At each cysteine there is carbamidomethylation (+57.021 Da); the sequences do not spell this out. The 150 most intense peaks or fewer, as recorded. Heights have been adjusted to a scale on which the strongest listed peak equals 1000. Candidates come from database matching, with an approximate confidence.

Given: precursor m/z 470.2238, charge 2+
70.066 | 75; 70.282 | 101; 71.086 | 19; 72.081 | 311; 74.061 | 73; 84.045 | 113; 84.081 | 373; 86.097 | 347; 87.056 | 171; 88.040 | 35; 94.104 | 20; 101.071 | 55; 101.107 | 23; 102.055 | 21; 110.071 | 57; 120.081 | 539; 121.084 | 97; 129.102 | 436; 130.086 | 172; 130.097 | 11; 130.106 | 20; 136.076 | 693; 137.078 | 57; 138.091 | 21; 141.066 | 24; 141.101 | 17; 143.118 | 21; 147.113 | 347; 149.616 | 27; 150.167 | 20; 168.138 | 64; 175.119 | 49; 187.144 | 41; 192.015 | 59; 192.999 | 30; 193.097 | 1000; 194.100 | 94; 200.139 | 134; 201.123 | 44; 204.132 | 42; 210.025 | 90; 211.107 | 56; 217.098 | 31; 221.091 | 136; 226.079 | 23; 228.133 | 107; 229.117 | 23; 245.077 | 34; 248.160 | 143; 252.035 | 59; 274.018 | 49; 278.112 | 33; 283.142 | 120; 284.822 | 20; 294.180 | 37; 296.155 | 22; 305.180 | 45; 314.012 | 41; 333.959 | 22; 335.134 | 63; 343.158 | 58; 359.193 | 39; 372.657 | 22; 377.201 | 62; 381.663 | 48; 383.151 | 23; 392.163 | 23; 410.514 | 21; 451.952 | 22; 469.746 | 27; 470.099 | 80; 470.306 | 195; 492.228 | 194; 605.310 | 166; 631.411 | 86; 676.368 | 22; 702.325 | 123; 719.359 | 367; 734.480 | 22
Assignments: 147.113 y1, 248.160 y2, 377.201 y3, 492.228 y4, 605.310 y5, 719.359 y6, 221.091 b2, 335.134 b3, 129.102 y1-H2O, 130.086 y1-NH3, 359.193 y3-H2O, 702.325 y6-NH3, 193.097 a2, 200.139 internal NI-CO, 201.123 internal ID-CO, 228.133 internal NI, 229.117 internal ID, 245.077 internal DE, 278.112 internal YN, 343.158 internal NID, 74.061 imm(T), 84.045 imm(E-H2O), 84.081 imm(K-NH3), 86.097 imm(L/I), 87.056 imm(N), 88.040 imm(D), 101.107 imm(K), 102.055 imm(E), 136.076 imm(Y), 130.106 y1-H2O isotope, 137.078 imm(Y) isotope, 194.100 a2 isotope
Top hit: GYNIDETK
ID confidence: 99%
Elemental formula: C40H62N10O16; Theoretical neutral mass: 938.4345 Da; Precursor error: -1.6 ppm; Share of listed intensity explained: 66%; Bond coverage: 6 of 7; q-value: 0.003

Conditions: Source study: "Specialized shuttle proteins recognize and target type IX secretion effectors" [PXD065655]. The sample analysed here came from Flavobacterium johnsoniae. Proteolysis: trypsin. Acquisition was done on Q Exactive Plus. The software merged each recognised isotope cluster into one peak at charge 1.